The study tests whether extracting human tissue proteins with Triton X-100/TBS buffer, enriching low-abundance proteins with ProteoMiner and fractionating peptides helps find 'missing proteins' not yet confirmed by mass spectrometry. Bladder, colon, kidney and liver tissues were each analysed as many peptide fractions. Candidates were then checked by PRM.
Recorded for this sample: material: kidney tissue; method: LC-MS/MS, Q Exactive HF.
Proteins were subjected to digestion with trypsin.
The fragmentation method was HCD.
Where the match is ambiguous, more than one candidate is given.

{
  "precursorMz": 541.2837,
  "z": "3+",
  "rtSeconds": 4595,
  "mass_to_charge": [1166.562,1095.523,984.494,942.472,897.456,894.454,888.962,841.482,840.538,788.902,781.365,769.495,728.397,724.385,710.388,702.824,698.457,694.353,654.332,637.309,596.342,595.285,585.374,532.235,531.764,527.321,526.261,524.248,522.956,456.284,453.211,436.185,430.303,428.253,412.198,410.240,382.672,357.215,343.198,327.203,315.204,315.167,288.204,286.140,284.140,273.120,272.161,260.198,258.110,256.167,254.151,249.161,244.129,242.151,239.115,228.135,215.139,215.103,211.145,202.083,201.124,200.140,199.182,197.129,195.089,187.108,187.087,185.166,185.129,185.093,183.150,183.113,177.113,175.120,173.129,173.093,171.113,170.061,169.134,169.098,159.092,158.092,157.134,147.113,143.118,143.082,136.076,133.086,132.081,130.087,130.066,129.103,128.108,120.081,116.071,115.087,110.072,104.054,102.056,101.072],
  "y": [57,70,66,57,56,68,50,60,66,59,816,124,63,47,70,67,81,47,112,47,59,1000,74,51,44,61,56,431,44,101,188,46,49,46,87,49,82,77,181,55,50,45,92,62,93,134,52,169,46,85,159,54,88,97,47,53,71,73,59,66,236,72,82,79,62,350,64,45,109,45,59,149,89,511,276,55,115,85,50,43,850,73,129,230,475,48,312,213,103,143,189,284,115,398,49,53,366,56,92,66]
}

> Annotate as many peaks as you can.
y1 175.120, y3 453.211, y4 524.248, y5 595.285, y6 781.365, y7 894.454, y9 1095.523, y10 1166.562, b2 201.124, b3 272.161, b4 343.198, b5 456.284, b6 527.321, b8 728.397, b9 841.482, y1-NH3 158.092, y2-NH3 273.120, y3-NH3 436.185, y6-NH3^2 382.672, b2-H2O 183.113, b3-H2O 254.151, b7-H2O 596.342, b8-H2O 710.388, a2 173.129, a4 315.204, internal AA-CO 115.087, internal AA 143.082, internal AI-CO 157.134, internal TA 173.093, internal AI 185.129, internal NI-CO 200.140, internal SN 202.083, internal NI 228.135, internal TAA 244.129, internal AAI 256.167, internal SNI 315.167, internal AAIA 327.203, internal TAAI 357.215, imm Y 136.076, imm W 159.092

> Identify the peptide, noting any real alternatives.
VTAAIASNIWAAYDR - 99%

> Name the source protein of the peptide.
Ragulator complex protein LAMTOR2 (LAMTOR2, Q9Y2Q5), residues 44 to 58.

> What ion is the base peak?
m/z 595.285 represents y5, namely the last 5 residues (AAYDR), charge 1+.